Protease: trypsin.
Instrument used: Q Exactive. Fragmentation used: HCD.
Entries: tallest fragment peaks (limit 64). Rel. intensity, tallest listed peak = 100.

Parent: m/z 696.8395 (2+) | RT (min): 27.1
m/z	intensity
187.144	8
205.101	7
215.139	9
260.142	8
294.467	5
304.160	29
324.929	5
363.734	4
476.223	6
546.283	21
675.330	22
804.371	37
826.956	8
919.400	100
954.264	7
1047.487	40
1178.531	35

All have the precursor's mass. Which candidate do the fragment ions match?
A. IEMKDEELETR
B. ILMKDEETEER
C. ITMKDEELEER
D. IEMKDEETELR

ITMKDEELEER, option C. The counts of b and y ions that match are 0 for A, 1 for B, 8 for C and 0 for D.

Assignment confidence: almost certain
Identified fragments:
- a2, 187.144
- b2, 215.139
- MK internal, 260.142
- y2, 304.160
- y4, 546.283
- y5, 675.330
- y6, 804.371
- y7, 919.400
- y8, 1047.487
- y9, 1178.531